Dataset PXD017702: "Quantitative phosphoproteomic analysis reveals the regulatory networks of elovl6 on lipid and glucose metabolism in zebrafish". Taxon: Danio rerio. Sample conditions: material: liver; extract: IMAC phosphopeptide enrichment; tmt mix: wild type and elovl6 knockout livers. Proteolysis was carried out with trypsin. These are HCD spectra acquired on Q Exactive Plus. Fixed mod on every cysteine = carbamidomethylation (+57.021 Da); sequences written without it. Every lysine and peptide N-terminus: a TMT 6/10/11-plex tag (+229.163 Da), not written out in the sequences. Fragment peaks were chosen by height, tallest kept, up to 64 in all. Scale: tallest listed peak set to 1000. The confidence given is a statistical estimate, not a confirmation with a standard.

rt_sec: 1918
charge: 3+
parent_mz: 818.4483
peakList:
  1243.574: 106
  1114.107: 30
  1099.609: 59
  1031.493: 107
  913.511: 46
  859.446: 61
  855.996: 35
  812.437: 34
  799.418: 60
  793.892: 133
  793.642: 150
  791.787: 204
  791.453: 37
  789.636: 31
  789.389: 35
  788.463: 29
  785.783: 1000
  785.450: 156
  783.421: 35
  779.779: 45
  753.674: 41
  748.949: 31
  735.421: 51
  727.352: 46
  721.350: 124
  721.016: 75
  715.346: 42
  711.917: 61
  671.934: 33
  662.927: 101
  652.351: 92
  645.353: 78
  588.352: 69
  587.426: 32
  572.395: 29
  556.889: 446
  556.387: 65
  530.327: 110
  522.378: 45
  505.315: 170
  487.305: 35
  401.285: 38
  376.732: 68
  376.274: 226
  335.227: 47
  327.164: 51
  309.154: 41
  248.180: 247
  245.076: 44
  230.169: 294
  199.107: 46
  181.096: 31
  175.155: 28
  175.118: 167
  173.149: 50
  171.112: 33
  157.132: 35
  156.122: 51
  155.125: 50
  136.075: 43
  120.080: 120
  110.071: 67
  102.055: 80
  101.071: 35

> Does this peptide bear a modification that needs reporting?
Yes, as follows: phosphorylation on S4.

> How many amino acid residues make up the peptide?
It contains 15 residues.

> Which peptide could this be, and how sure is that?
KVKS(ph)PDGDVDDELLR [99%]

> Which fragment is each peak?
* 785.783 = precursor-H3PO4+++
* 556.889 = b4-H3PO4++
* 230.169 = intact tag
* 175.118 = y1
* 530.327 = y4
* 1031.493 = y9
* 1243.574 = y11
* 662.927 = b6-H3PO4++
* 102.055 = immonium E
* 645.353 = y5
* 711.917 = b6++
* 859.446 = y7
* 913.511 = b11-H3PO4++
* 522.378 = b3++
* 245.076 = internal DE
* 401.285 = y3
* 855.996 = b10-H3PO4++
* 812.437 = precursor-H2O+++
* 587.426 = b1
* 748.949 = b8-H3PO4++

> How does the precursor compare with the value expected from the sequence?
Calculated m/z 818.4467 implies an error of +1.9 ppm.